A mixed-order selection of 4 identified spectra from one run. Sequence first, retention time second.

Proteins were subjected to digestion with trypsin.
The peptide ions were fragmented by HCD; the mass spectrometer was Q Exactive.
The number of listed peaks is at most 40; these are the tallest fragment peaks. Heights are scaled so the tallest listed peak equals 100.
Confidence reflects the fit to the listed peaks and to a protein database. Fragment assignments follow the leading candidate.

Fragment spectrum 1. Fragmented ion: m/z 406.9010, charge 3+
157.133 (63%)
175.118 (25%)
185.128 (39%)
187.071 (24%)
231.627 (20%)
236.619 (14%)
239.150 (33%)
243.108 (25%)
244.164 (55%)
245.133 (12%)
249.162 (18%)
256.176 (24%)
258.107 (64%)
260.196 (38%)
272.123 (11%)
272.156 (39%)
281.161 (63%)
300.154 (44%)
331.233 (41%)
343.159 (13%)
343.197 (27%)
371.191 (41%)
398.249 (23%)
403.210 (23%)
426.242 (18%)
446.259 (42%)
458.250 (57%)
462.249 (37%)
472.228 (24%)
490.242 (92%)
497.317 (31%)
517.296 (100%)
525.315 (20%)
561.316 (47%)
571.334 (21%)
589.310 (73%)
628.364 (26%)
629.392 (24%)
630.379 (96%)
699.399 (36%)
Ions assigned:
y2+	260.196
y3+	331.233
y4+	446.259
y5+	517.296
y6+	630.379
b2+	256.176
b3+	403.210
b4+	490.242
b5+	589.310
b2-NH3+	239.150
b4-CH4SO+	426.242
b4-H2O+	472.228
b4-H2O++	236.619
b5-CH4SO+	525.315
a4+	462.249
a5+	561.316
int ADA	258.107
int LAD	300.154
int LADA	371.191
Putative peptide: VRM(+15.99)SVLADALK, probability 0.99
Elution time: 62.2 minutes

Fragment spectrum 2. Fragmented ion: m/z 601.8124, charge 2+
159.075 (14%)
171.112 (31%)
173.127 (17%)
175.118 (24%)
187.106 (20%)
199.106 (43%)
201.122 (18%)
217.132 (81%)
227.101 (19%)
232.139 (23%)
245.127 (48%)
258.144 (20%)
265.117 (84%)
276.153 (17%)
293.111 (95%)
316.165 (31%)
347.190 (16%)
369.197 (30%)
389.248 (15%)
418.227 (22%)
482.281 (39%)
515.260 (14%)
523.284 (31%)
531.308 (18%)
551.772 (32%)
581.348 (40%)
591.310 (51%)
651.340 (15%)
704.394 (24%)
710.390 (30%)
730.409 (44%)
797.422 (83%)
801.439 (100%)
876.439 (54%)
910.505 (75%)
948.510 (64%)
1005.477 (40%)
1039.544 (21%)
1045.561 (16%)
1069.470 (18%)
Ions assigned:
y1+	175.118
y2+	232.139
y3+	369.197
y4+	482.281
y5+	581.348
y6+	710.390
y7+	797.422
y8+	910.505
y9+	1039.544
b2+	293.111
a2+	265.117
Putative peptide: YELSEVIHGR, probability 0.99
Elution time: 71.3 minutes

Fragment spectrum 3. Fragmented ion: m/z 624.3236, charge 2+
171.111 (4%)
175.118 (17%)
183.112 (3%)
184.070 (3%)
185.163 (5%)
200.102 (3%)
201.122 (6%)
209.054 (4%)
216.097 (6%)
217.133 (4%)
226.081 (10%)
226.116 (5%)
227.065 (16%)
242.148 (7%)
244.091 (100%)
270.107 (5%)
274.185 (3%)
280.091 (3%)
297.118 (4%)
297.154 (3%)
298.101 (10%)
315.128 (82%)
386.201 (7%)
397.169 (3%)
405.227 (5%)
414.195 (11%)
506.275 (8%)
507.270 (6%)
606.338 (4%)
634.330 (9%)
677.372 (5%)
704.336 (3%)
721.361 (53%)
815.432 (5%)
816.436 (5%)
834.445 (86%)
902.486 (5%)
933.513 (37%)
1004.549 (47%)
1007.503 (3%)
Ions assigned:
y1+	175.118
y2+	274.185
y3+	405.227
y4+	506.275
y5+	634.330
y6+	721.361
y7+	834.445
y8+	933.513
y9+	1004.549
b2+	244.091
b3+	315.128
b4+	414.195
y6-NH3+	704.336
y7-H2O+	816.436
b2-H2O+	226.081
b2-NH3+	227.065
b3-H2O+	297.118
b3-NH3+	298.101
b4-NH3+	397.169
a2+	216.097
a4+	386.201
int AV	171.111
int LS-H2O	183.112
int QA	200.102
int LS	201.122
Putative peptide: DQAVLSQTMVR, probability 0.99
Elution time: 64.7 minutes

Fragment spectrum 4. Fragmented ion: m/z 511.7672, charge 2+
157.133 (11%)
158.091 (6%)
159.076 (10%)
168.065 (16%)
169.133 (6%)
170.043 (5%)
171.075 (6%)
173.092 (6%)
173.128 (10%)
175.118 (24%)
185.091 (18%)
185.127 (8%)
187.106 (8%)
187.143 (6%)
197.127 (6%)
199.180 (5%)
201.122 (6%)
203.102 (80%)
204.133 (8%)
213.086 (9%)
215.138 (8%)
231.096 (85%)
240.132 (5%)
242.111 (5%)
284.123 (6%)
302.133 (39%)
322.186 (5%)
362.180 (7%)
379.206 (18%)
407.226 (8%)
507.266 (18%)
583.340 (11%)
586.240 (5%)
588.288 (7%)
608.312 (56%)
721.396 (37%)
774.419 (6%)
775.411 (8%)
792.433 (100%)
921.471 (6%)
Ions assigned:
y1+	175.118
y2+	322.186
y3+	379.206
y4+	507.266
y5+	608.312
y6+	721.396
y7+	792.433
y8+	921.471
b2+	231.096
b3+	302.133
y1-NH3+	158.091
y3-NH3+	362.180
y7-H2O+	774.419
y7-NH3+	775.411
b2-H2O+	213.086
b3-H2O+	284.123
a2+	203.102
int AL-CO	157.133
int AL	185.127
int LT-CO	187.143
int LT-H2O	197.127
int LT	215.138
Putative peptide: TEALTQGFR, probability 0.99
Elution time: 55.2 minutes